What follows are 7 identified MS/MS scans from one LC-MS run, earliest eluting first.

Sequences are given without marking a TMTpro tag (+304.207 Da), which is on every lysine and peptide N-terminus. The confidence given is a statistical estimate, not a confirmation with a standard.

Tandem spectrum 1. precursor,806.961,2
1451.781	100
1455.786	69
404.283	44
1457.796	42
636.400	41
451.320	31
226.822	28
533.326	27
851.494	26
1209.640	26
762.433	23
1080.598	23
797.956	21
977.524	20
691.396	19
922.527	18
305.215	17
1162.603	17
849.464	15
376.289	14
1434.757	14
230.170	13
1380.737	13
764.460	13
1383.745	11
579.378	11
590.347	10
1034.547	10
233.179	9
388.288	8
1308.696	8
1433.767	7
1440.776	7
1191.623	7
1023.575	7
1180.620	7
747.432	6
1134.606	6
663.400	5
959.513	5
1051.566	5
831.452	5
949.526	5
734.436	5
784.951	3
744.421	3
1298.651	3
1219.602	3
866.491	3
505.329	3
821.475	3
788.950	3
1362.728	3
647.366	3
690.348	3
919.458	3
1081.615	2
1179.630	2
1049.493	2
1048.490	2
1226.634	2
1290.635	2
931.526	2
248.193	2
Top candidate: VEGTASQGQK [0.99]
Monoisotopic mass: 1611.9077 Da
Labelled peaks:
1451.781	100 ?
1455.786	69 ?
404.283	44 b1
1457.796	42 ?
636.400	41 y3
451.320	31 y1
226.822	28 ?
533.326	27 b2
851.494	26 y5
1209.640	26 y9
762.433	23 b5
1080.598	23 y8
797.956	21 p-H2O²⁺
977.524	20 b7
691.396	19 b4
922.527	18 y6
305.215	17 cleaved tag
1162.603	17 b9
849.464	15 b6
376.289	14 a1
1434.757	14 ?
230.170	13 ?
1380.737	13 ?
764.460	13 y4
1383.745	11 ?
579.378	11 y2
590.347	10 b3
1034.547	10 b8
233.179	9 ?
388.288	8 ?
1308.696	8 ?
1433.767	7 ?
1440.776	7 ?
1191.623	7 y9-H2O
1023.575	7 y7
1180.620	7 ?
747.432	6 y4-NH3
1134.606	6 a9
663.400	5 a4
959.513	5 b7-H2O
1051.566	5 ?
831.452	5 b6-H2O
949.526	5 a7
734.436	5 a5
784.951	3 ?
744.421	3 b5-H2O
1298.651	3 ?
1219.602	3 ?
866.491	3 ?
505.329	3 a2
821.475	3 a6
788.950	3 ?
1362.728	3 ?
647.366	3 ?
690.348	3 ?
919.458	3 ?
1081.615	2 ?
1179.630	2 ?
1049.493	2 ?
1048.490	2 ?
1226.634	2 ?
1290.635	2 ?
931.526	2 ?
248.193	2 ?

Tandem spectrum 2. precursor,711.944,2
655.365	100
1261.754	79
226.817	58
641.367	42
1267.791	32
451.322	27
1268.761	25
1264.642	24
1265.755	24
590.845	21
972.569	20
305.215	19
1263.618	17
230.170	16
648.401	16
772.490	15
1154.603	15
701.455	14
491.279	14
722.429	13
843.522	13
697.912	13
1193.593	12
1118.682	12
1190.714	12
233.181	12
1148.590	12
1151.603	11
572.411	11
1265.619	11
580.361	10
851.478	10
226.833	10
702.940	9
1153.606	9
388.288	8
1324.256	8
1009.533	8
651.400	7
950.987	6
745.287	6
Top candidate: SLGLPAEK [0.85]
Monoisotopic mass: 1421.8739 Da
Labelled peaks:
655.365	100 ?
1261.754	79 ?
226.817	58 ?
641.367	42 ?
1267.791	32 ?
451.322	27 y1
1268.761	25 ?
1264.642	24 ?
1265.755	24 ?
590.845	21 ?
972.569	20 b7
305.215	19 cleaved tag
1263.618	17 ?
230.170	16 ?
648.401	16 ?
772.490	15 b5
1154.603	15 ?
701.455	14 ?
491.279	14 ?
722.429	13 ?
843.522	13 b6
697.912	13 ?
1193.593	12 ?
1118.682	12 ?
1190.714	12 ?
233.181	12 ?
1148.590	12 ?
1151.603	11 ?
572.411	11 ?
1265.619	11 ?
580.361	10 y2
851.478	10 ?
226.833	10 ?
702.940	9 p-H2O²⁺
1153.606	9 ?
388.288	8 ?
1324.256	8 ?
1009.533	8 ?
651.400	7 y3
950.987	6 ?
745.287	6 ?

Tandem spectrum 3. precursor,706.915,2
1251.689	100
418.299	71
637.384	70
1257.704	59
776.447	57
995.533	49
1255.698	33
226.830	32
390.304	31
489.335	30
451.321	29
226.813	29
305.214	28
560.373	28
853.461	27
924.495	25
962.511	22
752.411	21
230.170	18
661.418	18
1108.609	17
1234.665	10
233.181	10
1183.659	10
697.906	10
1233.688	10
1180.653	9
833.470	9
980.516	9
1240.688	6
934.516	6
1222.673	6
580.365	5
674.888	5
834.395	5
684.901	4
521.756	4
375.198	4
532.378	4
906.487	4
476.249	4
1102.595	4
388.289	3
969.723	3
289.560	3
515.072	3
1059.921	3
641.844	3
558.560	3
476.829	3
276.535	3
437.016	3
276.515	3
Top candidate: IAATDGEK [0.99]
Monoisotopic mass: 1411.8168 Da
Labelled peaks:
1251.689	100 ?
418.299	71 b1
637.384	70 y3
1257.704	59 ?
776.447	57 b5
995.533	49 y7
1255.698	33 ?
226.830	32 ?
390.304	31 a1
489.335	30 b2
451.321	29 y1
226.813	29 ?
305.214	28 cleaved tag
560.373	28 b3
853.461	27 y5
924.495	25 y6
962.511	22 b7
752.411	21 y4
230.170	18 ?
661.418	18 b4
1108.609	17 ?
1234.665	10 ?
233.181	10 ?
1183.659	10 ?
697.906	10 p-H2O²⁺
1233.688	10 ?
1180.653	9 ?
833.470	9 b6
980.516	9 ?
1240.688	6 ?
934.516	6 a7
1222.673	6 ?
580.365	5 y2
674.888	5 ?
834.395	5 ?
684.901	4 ?
521.756	4 ?
375.198	4 ?
532.378	4 a3
906.487	4 y6-H2O
476.249	4 ?
1102.595	4 ?
388.289	3 ?
969.723	3 ?
289.560	3 ?
515.072	3 ?
1059.921	3 ?
641.844	3 ?
558.560	3 ?
476.829	3 ?
276.535	3 ?
437.016	3 ?
276.515	3 ?

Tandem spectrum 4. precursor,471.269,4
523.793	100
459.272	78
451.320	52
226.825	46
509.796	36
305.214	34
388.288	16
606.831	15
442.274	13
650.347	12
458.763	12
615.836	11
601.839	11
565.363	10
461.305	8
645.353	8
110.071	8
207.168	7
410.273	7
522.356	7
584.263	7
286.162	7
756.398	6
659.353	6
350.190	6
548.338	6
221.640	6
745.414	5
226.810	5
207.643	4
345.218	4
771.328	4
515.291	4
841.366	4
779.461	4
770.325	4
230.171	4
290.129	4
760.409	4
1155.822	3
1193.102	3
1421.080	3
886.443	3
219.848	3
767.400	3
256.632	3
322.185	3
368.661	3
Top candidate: LDRLDEPSSNK [0.99]
Monoisotopic mass: 1881.0453 Da
Labelled peaks:
523.793	100 b6²⁺
459.272	78 b5²⁺
451.320	52 y1
226.825	46 ?
509.796	36 ?
305.214	34 cleaved tag
388.288	16 ?
606.831	15 b8-H2O²⁺
442.274	13 ?
650.347	12 b9-H2O²⁺
458.763	12 ?
615.836	11 b8²⁺
601.839	11 ?
565.363	10 y2
461.305	8 ?
645.353	8 ?
110.071	8 ?
207.168	7 ?
410.273	7 ?
522.356	7 ?
584.263	7 ?
286.162	7 ?
756.398	6 ?
659.353	6 b9²⁺
350.190	6 ?
548.338	6 y2-NH3
221.640	6 ?
745.414	5 ?
226.810	5 ?
207.643	4 ?
345.218	4 b3²⁺
771.328	4 ?
515.291	4 ?
841.366	4 ?
779.461	4 ?
770.325	4 ?
230.171	4 ?
290.129	4 ?
760.409	4 ?
1155.822	3 ?
1193.102	3 ?
1421.080	3 ?
886.443	3 ?
219.848	3 ?
767.400	3 ?
256.632	3 ?
322.185	3 ?
368.661	3 ?

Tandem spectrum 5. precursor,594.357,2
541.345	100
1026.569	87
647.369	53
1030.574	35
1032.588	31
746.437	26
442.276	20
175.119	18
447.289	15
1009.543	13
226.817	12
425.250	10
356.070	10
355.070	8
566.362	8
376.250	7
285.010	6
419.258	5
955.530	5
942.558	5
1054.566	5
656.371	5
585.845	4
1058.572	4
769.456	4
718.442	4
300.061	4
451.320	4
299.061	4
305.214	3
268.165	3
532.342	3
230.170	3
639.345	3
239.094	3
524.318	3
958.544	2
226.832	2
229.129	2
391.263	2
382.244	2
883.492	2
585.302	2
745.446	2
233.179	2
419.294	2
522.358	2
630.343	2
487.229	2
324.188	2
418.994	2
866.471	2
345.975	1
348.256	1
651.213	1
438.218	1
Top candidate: NLDVPVAR [0.99]
Monoisotopic mass: 1186.6995 Da
Labelled peaks:
541.345	100 y5
1026.569	87 ?
647.369	53 b3
1030.574	35 ?
1032.588	31 ?
746.437	26 b4
442.276	20 y4
175.119	18 y1
447.289	15 ?
1009.543	13 ?
226.817	12 ?
425.250	10 y4-NH3
356.070	10 ?
355.070	8 ?
566.362	8 ?
376.250	7 ?
285.010	6 ?
419.258	5 b1
955.530	5 ?
942.558	5 b6
1054.566	5 ?
656.371	5 y6
585.845	4 p-NH3²⁺
1058.572	4 ?
769.456	4 y7
718.442	4 a4
300.061	4 ?
451.320	4 ?
299.061	4 ?
305.214	3 cleaved tag
268.165	3 internal-PVA
532.342	3 b2
230.170	3 ?
639.345	3 y6-NH3
239.094	3 ?
524.318	3 y5-NH3
958.544	2 ?
226.832	2 ?
229.129	2 y2-NH3
391.263	2 a1
382.244	2 ?
883.492	2 ?
585.302	2 ?
745.446	2 ?
233.179	2 ?
419.294	2 ?
522.358	2 ?
630.343	2 b3-NH3
487.229	2 ?
324.188	2 ?
418.994	2 ?
866.471	2 ?
345.975	1 ?
348.256	1 ?
651.213	1 ?
438.218	1 ?

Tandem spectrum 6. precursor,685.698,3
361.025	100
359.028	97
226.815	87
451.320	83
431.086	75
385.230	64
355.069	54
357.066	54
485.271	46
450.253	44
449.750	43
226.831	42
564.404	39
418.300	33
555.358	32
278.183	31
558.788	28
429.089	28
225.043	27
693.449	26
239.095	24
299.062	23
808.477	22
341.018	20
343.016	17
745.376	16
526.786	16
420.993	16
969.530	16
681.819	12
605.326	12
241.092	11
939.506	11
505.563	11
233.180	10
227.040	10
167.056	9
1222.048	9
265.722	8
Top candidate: LHVDEAM[Oxidation]MDEIK [0.95]
Monoisotopic mass: 2054.0673 Da
Labelled peaks:
361.025	100 ?
359.028	97 ?
226.815	87 ?
451.320	83 y1
431.086	75 ?
385.230	64 b4²⁺
355.069	54 ?
357.066	54 ?
485.271	46 b6²⁺
450.253	44 b5²⁺ iso1
449.750	43 b5²⁺
226.831	42 ?
564.404	39 y2
418.300	33 b1
555.358	32 b2
278.183	31 b2²⁺
558.788	28 b7²⁺
429.089	28 ?
225.043	27 ?
693.449	26 y3
239.095	24 ?
299.062	23 ?
808.477	22 y4
341.018	20 ?
343.016	17 ?
745.376	16 ?
526.786	16 ?
420.993	16 ?
969.530	16 b6
681.819	12 b9²⁺
605.326	12 ?
241.092	11 ?
939.506	11 y5
505.563	11 ?
233.180	10 ?
227.040	10 ?
167.056	9 ?
1222.048	9 ?
265.722	8 ?

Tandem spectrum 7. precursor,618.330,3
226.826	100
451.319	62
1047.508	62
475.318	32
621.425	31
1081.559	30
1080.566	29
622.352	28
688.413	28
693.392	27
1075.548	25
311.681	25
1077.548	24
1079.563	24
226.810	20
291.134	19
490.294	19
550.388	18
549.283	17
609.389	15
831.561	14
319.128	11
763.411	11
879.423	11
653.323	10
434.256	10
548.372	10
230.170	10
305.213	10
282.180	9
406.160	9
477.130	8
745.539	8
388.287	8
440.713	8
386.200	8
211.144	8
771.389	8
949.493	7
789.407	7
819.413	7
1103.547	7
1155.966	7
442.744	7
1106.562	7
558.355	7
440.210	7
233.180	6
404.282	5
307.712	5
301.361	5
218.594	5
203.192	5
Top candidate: GLM[Oxidation]AIPAPESEYVR [0.90]
Monoisotopic mass: 1851.9725 Da
Labelled peaks:
226.826	100 ?
451.319	62 ?
1047.508	62 y9
475.318	32 b2
621.425	31 ?
1081.559	30 ?
1080.566	29 ?
622.352	28 b3
688.413	28 ?
693.392	27 b4
1075.548	25 ?
311.681	25 ?
1077.548	24 ?
1079.563	24 ?
226.810	20 ?
291.134	19 ?
490.294	19 ?
550.388	18 ?
549.283	17 ?
609.389	15 ?
831.561	14 ?
319.128	11 ?
763.411	11 ?
879.423	11 y7
653.323	10 y5
434.256	10 ?
548.372	10 ?
230.170	10 ?
305.213	10 cleaved tag
282.180	9 ?
406.160	9 ?
477.130	8 ?
745.539	8 ?
388.287	8 ?
440.713	8 ?
386.200	8 ?
211.144	8 ?
771.389	8 ?
949.493	7 ?
789.407	7 ?
819.413	7 ?
1103.547	7 ?
1155.966	7 ?
442.744	7 ?
1106.562	7 ?
558.355	7 b3-CH4SO
440.210	7 y7²⁺
233.180	6 ?
404.282	5 ?
307.712	5 ?
301.361	5 ?
218.594	5 ?
203.192	5 ?

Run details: Protease used: trypsin. Mass spectrometer used: Orbitrap Fusion Lumos.